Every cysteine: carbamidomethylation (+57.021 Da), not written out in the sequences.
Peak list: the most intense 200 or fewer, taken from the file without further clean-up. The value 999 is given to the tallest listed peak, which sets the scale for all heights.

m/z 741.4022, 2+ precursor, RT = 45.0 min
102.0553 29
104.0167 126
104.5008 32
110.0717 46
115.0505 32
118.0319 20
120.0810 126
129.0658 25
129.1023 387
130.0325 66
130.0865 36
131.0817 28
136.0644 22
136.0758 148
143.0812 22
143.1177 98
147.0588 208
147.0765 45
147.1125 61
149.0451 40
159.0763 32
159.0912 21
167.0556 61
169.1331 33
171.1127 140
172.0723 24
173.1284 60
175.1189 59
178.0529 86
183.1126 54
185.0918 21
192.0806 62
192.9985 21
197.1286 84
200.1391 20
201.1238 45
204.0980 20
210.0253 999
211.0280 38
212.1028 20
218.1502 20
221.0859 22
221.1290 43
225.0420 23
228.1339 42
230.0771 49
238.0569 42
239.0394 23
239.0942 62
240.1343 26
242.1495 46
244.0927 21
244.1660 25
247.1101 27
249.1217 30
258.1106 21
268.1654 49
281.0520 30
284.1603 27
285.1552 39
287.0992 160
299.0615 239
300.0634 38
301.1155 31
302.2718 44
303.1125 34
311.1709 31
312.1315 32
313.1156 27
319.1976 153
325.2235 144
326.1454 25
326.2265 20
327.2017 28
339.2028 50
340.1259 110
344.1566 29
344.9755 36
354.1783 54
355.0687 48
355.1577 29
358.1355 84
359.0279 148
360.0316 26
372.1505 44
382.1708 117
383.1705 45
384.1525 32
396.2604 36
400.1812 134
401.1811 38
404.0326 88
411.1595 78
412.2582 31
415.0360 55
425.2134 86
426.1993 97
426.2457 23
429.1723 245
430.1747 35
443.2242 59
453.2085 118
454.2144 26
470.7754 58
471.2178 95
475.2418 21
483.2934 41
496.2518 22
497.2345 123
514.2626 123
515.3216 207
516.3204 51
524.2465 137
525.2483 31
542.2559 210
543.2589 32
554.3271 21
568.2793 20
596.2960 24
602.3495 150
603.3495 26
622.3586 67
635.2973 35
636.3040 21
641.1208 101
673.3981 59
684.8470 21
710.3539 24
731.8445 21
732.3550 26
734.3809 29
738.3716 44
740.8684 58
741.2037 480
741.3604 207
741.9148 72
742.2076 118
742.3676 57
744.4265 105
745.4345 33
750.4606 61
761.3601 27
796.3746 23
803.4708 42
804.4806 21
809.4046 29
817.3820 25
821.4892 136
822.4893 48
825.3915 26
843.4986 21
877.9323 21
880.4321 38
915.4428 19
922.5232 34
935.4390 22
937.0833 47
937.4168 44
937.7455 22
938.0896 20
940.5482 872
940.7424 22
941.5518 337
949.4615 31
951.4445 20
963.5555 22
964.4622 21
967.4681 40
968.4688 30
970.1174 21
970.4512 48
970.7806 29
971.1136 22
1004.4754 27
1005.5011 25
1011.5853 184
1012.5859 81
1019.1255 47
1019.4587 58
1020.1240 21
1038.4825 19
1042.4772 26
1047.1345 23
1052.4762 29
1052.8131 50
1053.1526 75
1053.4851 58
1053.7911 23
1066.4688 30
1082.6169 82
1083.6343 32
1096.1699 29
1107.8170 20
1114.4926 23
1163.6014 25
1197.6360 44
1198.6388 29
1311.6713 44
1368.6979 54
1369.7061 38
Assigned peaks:
- 319.1976: y(3)+ +KAT
- 515.3216: y(5)+ +PV
- 602.3495: y(6)+ +S
- 673.3981: y(7)+ +A
- 744.4265: y(8)+ +A
- 843.4986: y(9)+ +V
- 940.5482: y(10)+ +P
- 470.7754: y(10)++
- 1011.5853: y(11)+ +A
- 1082.6169: y(12)+ +A
- 1197.6360: y(13)+ +D
- 1311.6713: y(15)+ +GG
- 1368.6979: y(16)+ +G
- 684.8470: y(16)++
- 171.1127: b(2)+ +LG
- 228.1339: b(3)+ +G
- 285.1552: b(4)+ +G
- 400.1812: b(5)+ +D
- 471.2178: b(6)+ +A
- 542.2559: b(7)+ +A
- 738.3716: b(9)+ +PV
- 809.4046: b(10)+ +A
- 967.4681: b(12)+ +AS
- 1163.6014: b(14)+ +PV
- 102.0553: y(1)-H2O+
- 922.5232: y(10)-H2O+
- 382.1708: b(5)-H2O+
- 453.2085: b(6)-H2O+
- 524.2465: b(7)-H2O+
- 949.4615: b(12)-H2O+
- 143.1177: a(2)+
- 200.1391: a(3)+
- 443.2242: a(6)+
- 514.2626: a(7)+
- 172.0723: GGG internal
- 230.0771: GGD internal
- 240.1343: AAP internal
- 242.1495: VAA internal
- 244.0927: GDA internal
- 268.1654: APV internal
- 284.1603: SPV internal
- 287.0992: GGGD internal
- 301.1155: GGDA internal
- 325.2235: PVK internal
- 339.2028: AAPV internal
- 355.1577: DAAP internal
- 396.2604: PVKA internal
- 326.2265: PVK internal isotope
- 383.1705: b(5)-H2O+ isotope
- 401.1811: b(5)+ isotope
- 454.2144: b(6)-H2O+ isotope
- 516.3204: y(5)+ isotope
- 525.2483: b(7)-H2O+ isotope
- 543.2589: b(7)+ isotope
- 603.3495: y(6)+ isotope
- 745.4345: y(8)+ isotope
- 941.5518: y(10)+ isotope
- 968.4688: b(12)+ isotope
- 1012.5859: y(11)+ isotope
- 1198.6388: y(13)+ isotope
- 1369.7061: y(16)+ isotope
Best candidate: LGGGDAAPVAASPVKAT
Match confidence: 99%
Other candidates: none
Elemental formula: C64H108N18O22 | Calculated monoisotopic mass: 1480.7886 Da | Error: +0.9 ppm | Bond coverage: 13 of 16 | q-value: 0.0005 | Protein: Uncharacterized protein (Esi_0012_0107, D8LDI8) | Protein's organism: Ectocarpus siliculosus | Peptide ends: one end was not made by the enzyme

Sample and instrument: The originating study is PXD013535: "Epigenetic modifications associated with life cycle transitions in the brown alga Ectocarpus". The specimen is from Ectocarpus siliculosus. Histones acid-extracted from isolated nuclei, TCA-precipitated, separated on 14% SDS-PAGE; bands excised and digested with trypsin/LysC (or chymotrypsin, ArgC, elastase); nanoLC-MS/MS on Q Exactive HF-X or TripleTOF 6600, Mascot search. The sample: strain: Ec32; material: histones from isolated nuclei; extract: acid-extracted histones, SDS-PAGE gel band, protease digest. The proteins were cleaved with trypsin. Acquired on Q Exactive HF-X with HCD.